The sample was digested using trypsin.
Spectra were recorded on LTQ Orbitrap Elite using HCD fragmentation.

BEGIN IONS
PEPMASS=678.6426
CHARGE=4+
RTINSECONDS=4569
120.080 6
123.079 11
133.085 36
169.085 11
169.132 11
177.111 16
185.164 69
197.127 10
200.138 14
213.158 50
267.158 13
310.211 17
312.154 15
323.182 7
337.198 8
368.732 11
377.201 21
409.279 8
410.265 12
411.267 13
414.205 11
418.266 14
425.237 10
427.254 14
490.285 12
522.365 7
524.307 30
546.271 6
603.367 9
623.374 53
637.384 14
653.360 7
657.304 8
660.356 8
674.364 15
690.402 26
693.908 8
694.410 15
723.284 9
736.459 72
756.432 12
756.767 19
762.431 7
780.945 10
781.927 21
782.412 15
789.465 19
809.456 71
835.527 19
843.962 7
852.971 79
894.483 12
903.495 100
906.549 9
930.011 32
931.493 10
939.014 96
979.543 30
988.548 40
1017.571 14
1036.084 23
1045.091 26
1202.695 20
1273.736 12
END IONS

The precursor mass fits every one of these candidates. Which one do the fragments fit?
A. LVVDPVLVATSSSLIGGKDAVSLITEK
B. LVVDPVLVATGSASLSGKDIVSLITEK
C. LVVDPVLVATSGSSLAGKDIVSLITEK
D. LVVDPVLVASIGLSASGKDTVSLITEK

Option C. Matched b and y ions stand at 19 for A, 21 for B, 23 for C and 17 for D.

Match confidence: firm
Annotation: int PV-CO (169.132) | a2+ (185.164) | int PV (197.127) | b2+ (213.158) | int PVL (310.211) | int VDP (312.154) | y3+ (377.201) | int PVLV (409.279) | int DPVL (425.237) | b4+ (427.254) | y4+ (490.285) | b5+ (524.307) | y5+ (603.367) | b6+ (623.374) | y6+ (690.402) | y13++ (693.908) | b7+ (736.459) | y23+++ (762.431) | y15++ (780.945) | y7+ (789.465) | y16++ (809.456) | b8+ (835.527) | y17-H2O++ (843.962) | y17++ (852.971) | y18-H2O++ (894.483) | y18++ (903.495) | y19-H2O++ (930.011) | y19++ (939.014) | y20-H2O++ (979.543) | y20++ (988.548) | y9+ (1017.571) | y21-H2O++ (1036.084) | y21++ (1045.091) | y11+ (1202.695) | y12+ (1273.736)